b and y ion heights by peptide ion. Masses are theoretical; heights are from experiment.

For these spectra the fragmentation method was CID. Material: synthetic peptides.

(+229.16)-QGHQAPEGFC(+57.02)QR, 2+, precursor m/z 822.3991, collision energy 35
303.18 1 y2
358.23 23 b1
415.25 13 b2
447.20 1 y7^2+
463.21 8 y3
489.25 2 b7^2+
517.76 3 b8^2+
546.75 2 y9^2+
552.31 33 b3
591.30 5 b9^2+
610.28 5 y4
615.28 3 y10^2+
643.79 2 y11^2+
667.30 78 y5
671.31 4 b10^2+
680.37 87 b4
735.34 9 b11^2+
751.40 88 b5
796.34 6 y6
848.46 2 b6
893.39 100 y7
964.43 64 y8
977.50 48 b7
1034.52 5 b8
1092.49 30 y9
1181.59 14 b9
1229.55 16 y10
1286.57 36 y11
1341.62 3 b10
1469.68 10 b11

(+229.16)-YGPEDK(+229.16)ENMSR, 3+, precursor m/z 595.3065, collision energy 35
175.12 3 y1
262.15 1 y2
393.23 10 b1
450.26 8 b2
497.27 100 y6^2+
507.23 17 y4
547.31 1 b3
554.78 24 y7^2+
574.82 15 b6^2+
619.31 1 y8^2+
636.28 2 y5
639.34 20 b7^2+
667.83 8 y9^2+
676.35 12 b4
696.36 54 b8^2+
761.88 16 b9^2+
791.38 48 b5
805.40 25 b10^2+
993.53 2 y6

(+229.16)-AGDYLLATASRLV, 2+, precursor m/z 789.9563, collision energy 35
231.17 1 y2
301.21 9 b1
358.23 6 b2
359.22 2 y7^2+
387.27 2 y3
415.76 1 y8^2+
472.30 6 y9^2+
473.26 100 b3
474.30 31 y4
545.34 7 y5
611.35 1 y11^2+
636.32 20 b4
639.86 4 y12^2+
646.39 17 y6
674.87 82 b11^2+
717.43 33 y7
731.42 29 b12^2+
749.40 42 b5
830.51 18 y8
862.49 33 b6
933.52 25 b7
943.59 13 y9
1034.57 10 b8
1105.61 9 b9
1106.66 97 y10
1192.64 3 b10
1221.68 5 y11
1278.71 12 y12
1348.74 2 b11

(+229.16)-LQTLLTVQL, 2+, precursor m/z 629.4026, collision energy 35
260.16 29 y2
343.25 6 b1
359.23 7 y3
460.28 16 y4
471.31 4 b2
572.36 100 b3
573.36 53 y5
685.44 12 b4
686.44 6 y6
787.49 1 y7
798.53 41 b5
899.58 31 b6
915.55 3 y8
998.64 87 b7

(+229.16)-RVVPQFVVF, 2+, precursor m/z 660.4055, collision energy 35
265.15 3 y2
405.26 6 b5^2+
478.80 39 b6^2+
485.34 1 b2
528.33 100 b7^2+
577.87 94 b8^2+
584.41 12 b3
736.40 4 y6
809.52 5 b5
956.59 9 b6
1055.66 15 b7
1154.72 2 b8

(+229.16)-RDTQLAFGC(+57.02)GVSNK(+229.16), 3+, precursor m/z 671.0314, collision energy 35
251.15 5 b2^2+
289.18 1 y3^2+
301.68 1 b3^2+
365.71 5 b4^2+
376.28 14 y1
386.27 2 b1
422.25 14 b5^2+
447.24 3 y6^2+
457.77 36 b6^2+
475.75 2 y7^2+
490.32 22 y2
501.30 10 b2
531.30 28 b7^2+
549.28 3 y8^2+
559.81 16 b8^2+
577.35 100 y3
584.80 2 y9^2+
602.35 2 b3
639.83 37 b9^2+
641.34 10 y10^2+
676.42 9 y4
705.37 8 y11^2+
717.87 71 b11^2+
730.40 5 b4
733.44 32 y5
755.90 2 y12^2+
761.39 18 b12^2+
818.41 18 b13^2+
843.49 7 b5
893.47 10 y6
914.53 18 b6
950.49 22 y7
1061.59 8 b7
1097.56 8 y8
1118.62 6 b8
1168.60 4 y9
1278.65 1 b9
1335.67 2 b10
1510.79 2 y12